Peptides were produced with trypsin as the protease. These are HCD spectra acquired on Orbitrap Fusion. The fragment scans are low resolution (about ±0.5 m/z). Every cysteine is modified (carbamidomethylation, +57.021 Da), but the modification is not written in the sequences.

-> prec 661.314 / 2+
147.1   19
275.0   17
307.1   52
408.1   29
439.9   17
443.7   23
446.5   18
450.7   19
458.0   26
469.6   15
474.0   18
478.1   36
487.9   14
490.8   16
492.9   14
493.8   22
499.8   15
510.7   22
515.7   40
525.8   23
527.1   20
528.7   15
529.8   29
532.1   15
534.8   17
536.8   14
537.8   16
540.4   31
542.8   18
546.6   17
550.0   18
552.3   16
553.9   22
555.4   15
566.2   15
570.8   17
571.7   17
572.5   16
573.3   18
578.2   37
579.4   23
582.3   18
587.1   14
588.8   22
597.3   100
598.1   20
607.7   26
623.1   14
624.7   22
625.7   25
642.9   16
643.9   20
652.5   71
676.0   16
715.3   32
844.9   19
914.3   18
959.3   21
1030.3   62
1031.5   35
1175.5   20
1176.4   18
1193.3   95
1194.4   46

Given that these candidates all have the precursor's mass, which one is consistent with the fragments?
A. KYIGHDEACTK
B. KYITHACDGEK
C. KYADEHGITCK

It's C: KYADEHGITCK. The b and y ions that match come to 10 for A, 7 for B and 15 for C.

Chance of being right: 99%
Labelled peaks:
y1 147.1
b2-NH3 275.0
y2 307.1
y3 408.1
b4 478.1
y9++ 515.7
y5 578.2
y10++ 597.3
precursor-H2O++ 652.5
y6 715.3
b8 914.3
y8 959.3
y9 1030.3
y9 iso1 1031.5
b10 1175.5
b10 iso1 1176.4
y10 1193.3
y10 iso1 1194.4